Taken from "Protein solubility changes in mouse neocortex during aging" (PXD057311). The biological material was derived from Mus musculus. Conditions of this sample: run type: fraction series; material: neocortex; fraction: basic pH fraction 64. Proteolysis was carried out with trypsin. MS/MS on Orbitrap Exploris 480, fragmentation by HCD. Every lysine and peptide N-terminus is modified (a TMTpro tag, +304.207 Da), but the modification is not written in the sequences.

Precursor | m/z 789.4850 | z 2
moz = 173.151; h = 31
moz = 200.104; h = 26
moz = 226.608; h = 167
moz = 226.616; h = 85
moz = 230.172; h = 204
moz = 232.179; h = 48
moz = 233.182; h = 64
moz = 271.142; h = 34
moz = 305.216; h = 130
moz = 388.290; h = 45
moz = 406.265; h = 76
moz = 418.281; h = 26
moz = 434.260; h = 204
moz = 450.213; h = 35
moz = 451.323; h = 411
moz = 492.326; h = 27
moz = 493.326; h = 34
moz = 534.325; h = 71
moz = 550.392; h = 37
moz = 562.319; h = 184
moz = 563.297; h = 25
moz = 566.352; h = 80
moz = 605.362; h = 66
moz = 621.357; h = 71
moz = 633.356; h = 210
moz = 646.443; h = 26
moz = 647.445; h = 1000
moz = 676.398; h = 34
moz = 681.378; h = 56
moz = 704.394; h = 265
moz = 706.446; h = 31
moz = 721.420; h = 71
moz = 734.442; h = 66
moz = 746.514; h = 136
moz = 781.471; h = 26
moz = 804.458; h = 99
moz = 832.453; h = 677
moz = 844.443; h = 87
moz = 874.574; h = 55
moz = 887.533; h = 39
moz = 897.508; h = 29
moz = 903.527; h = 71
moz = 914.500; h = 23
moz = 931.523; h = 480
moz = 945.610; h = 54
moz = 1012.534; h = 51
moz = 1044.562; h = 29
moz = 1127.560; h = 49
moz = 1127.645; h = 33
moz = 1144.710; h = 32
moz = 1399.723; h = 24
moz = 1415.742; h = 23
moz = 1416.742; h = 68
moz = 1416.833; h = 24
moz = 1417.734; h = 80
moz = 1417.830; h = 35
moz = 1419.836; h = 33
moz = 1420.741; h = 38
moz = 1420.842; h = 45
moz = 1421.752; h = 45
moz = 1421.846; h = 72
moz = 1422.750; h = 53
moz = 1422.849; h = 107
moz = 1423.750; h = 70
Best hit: EQAAQVPVK (confidence 99%)
Share of listed intensity explained: 67% | Bond coverage: 8 of 8 | Protein: Protein PRRC2B (Prrc2b, Q7TPM1) | Protein's organism: Mus musculus | Precursor neutral mass: 1576.955 Da | Order not fixed by the main ion series: none
Peak identities: 451.323 y1 | 550.392 y2 | 647.445 y3 | 746.514 y4 | 874.574 y5 | 945.610 y6 | 1144.710 y8 | 434.260 b1 | 562.319 b2 | 633.356 b3 | 704.394 b4 | 832.453 b5 | 931.523 b6 | 1127.645 b8 | 914.500 b6-NH3 | 406.265 a1 | 534.325 a2 | 605.362 a3 | 676.398 a4 | 804.458 a5 | 903.527 a6 | 200.104 int(QA) | 271.142 int(QAA) | 305.216 tag ion
Another precursor seems to contribute: TQSIYDDK (2+, m/z 789.44): 566.352 y2 | 621.357 b3 | 681.378 y3 | 734.442 b4 | 844.443 y4 | 897.508 b5 | 1012.534 b6 | 1044.562 y6 | 1127.560 b7